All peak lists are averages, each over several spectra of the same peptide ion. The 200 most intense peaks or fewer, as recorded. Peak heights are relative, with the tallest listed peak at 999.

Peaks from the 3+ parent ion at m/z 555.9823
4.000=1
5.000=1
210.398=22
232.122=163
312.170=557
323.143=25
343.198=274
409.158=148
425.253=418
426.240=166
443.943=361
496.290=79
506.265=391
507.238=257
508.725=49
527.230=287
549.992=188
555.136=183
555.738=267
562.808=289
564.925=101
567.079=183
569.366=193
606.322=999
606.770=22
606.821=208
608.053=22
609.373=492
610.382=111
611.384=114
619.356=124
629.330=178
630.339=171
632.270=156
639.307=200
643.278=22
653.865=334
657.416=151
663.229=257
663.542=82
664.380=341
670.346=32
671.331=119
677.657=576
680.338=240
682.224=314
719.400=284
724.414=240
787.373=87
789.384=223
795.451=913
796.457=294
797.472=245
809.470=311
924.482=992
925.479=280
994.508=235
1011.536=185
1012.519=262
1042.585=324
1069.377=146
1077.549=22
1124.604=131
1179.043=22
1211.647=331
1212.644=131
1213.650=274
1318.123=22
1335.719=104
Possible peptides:
  DLLISLSEWIALHR (confidence 0.99)
Mods: none
Formula: C77H124N20O21
Calculated mass: 1664.9250 Da
Assigned peaks: 312.170 [y2]; 425.253 [y3]; 496.290 [y4]; 506.265 [y8++]; 562.808 [y9++]; 606.322 [y10++]; 606.821 [y10++ isotope]; 609.373 [y5]; 610.382 [y5 isotope]; 653.865 [y11-H2O++]; 719.400 [y12++]; 724.414 [b7-H2O]; 795.451 [y6]; 796.457 [y6 isotope]; 797.472 [y6 2nd isotope]; 924.482 [y7]; 925.479 [y7 isotope]; 994.508 [y8-NH3]; 1011.536 [y8]; 1124.604 [y9]; 1211.647 [y10]; 1212.644 [y10 isotope]

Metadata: Species: Zea mays. Fragmentation by CID.